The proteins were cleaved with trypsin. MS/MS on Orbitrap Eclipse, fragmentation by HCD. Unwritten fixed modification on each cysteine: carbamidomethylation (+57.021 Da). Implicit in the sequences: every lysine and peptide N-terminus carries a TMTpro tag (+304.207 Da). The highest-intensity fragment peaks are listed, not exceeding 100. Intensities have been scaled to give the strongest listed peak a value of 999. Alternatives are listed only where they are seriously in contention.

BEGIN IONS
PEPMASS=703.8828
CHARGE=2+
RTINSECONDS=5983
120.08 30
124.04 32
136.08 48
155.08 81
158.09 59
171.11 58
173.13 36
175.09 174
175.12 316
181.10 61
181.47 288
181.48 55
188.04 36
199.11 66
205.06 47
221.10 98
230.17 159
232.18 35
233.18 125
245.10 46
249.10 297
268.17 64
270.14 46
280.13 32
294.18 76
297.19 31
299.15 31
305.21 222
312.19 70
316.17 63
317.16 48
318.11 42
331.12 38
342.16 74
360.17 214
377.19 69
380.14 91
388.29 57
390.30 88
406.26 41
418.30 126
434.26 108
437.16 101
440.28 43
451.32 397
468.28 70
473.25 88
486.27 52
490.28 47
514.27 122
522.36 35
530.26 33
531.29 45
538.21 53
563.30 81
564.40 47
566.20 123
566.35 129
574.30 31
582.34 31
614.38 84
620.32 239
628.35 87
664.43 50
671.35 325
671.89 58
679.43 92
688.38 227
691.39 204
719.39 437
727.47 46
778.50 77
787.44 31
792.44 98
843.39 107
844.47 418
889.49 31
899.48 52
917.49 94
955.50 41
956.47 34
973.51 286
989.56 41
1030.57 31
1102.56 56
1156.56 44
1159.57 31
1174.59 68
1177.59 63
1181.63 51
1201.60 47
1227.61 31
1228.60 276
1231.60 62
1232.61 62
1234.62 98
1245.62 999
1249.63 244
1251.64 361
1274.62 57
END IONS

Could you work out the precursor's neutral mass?
1405.751 Da, i.e. (m/z − 1.00728) × 2.

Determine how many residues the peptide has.
9 residues long.

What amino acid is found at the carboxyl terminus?
R = arginine.

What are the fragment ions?
y1 (175.12); y2 (377.19); y3 (490.28); y5 (688.38); y6 (787.44); y7 (844.47); y8 (973.51); b1 (434.26); b2 (563.30); b3 (620.32); b4 (719.39); b6 (917.49); b7 (1030.57); y1-NH3 (158.09); y2-NH3 (360.17); y3-NH3 (473.25); y4-NH3 (574.30); y5-NH3 (671.35); y8-H2O (955.50); b6-H2O (899.48); a1 (406.26); a4 (691.39); a6 (889.49); int(PTL-H2O) (294.18); int(PTL) (312.19); int(PTLW[Oxidation]) (514.27); intact tag (305.21)

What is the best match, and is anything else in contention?
EEGVPTLW[Oxidation]R 90%

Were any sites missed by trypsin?
The peptide contains none.